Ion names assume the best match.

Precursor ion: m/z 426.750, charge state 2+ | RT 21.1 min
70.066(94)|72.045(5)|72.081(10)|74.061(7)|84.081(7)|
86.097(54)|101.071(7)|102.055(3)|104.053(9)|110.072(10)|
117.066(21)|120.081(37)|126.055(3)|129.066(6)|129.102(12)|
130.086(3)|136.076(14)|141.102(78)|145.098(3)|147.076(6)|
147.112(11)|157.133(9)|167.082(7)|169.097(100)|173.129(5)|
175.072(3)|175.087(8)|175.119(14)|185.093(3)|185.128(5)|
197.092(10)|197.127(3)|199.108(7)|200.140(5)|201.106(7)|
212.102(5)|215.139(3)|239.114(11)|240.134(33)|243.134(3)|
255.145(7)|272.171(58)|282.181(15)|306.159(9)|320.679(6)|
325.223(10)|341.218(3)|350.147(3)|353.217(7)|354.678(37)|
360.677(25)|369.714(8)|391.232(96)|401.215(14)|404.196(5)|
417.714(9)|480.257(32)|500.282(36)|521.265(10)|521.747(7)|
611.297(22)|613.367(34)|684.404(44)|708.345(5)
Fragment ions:
| m/z | ion |
|---|---|
| 175.119 | y1+ +R |
| 272.171 | y2+ +P |
| 401.215 | y3+ +E |
| 500.282 | y4+ +V |
| 613.367 | y5+ +L |
| 684.404 | y6+ +A |
| 391.232 | y7++ +P |
| 169.097 | b2+ +AP |
| 240.134 | b3+ +A |
| 353.217 | b4+ +L |
| 255.145 | y2-NH3+ |
| 141.102 | a2+ |
| 325.223 | a4+ |
| 157.133 | int(AL-CO) |
| 185.128 | int(AL) |
| 282.181 | int(PAL) |
| 70.066 | imm(P) |
| 72.081 | imm(V) |
| 86.097 | imm(L/I) |
| 102.055 | imm(E) |
Possible peptides:
1. APALVEPR, very strong, 99%
PTMs: none | Share of listed intensity explained: 63% | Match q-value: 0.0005 | Protein match: Uncharacterized protein (PSYICH_LOCUS665, A0A9P0CKB1) | Location: 144-151 | Observed mass: 851.485 Da | Order not shown by the fragments: none

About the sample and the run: Species sampled: Psylliodes chrysocephalus. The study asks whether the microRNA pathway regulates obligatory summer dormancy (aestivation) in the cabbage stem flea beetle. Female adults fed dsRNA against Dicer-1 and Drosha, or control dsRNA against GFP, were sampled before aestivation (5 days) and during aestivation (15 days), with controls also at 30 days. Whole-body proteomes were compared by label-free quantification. Recorded for this sample: material: whole body, adult females (pool of 4). Proteolytic enzyme: trypsin. Instrument: Q Exactive; fragmentation: HCD.